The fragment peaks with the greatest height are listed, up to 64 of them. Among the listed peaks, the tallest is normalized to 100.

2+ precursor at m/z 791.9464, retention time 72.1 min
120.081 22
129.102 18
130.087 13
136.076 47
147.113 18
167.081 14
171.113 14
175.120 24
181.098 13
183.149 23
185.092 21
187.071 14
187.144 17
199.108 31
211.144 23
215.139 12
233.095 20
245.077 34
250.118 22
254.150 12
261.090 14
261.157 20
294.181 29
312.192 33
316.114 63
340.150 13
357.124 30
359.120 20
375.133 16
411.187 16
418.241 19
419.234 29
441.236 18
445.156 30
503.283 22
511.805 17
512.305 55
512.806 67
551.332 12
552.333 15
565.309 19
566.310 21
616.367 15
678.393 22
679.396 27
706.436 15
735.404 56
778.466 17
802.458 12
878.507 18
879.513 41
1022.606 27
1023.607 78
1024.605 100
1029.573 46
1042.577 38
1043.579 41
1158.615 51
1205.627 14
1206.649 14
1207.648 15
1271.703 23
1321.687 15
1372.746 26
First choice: IPTIEGGLWLNLEK
Estimated probability: 99%
Chemical formula: C74H119N17O21
Backbone bonds with an ion: 8 of 13
Protein: Cytochrome P450 (PSYICH_LOCUS12039, A0A9P0CZS2)
Residues: 495-508
Precursor neutral mass: 1581.878 Da
Order not fixed by the main ion series: G6-W9, N11-E13
Ions assigned: {"129.102": "y1-18", "130.087": "y1-17", "147.113": "y1", "183.149": "a2", "211.144": "b2", "294.181": "b3-18", "312.192": "b3", "441.236": "internal PTIE", "503.283": "y4", "616.367": "y5", "735.404": "y13(2+)", "1029.573": "y9", "1158.615": "y10", "1271.703": "y11", "1372.746": "y12"}

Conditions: In terms of species, the sample is from Psylliodes chrysocephalus. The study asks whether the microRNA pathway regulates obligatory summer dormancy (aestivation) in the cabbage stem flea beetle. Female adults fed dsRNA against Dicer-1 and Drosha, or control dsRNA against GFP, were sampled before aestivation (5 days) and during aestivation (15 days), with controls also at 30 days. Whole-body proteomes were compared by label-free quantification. Sample details: material: whole body, adult females (pool of 4). The proteins were cleaved with trypsin. MS/MS on Q Exactive, fragmentation by HCD.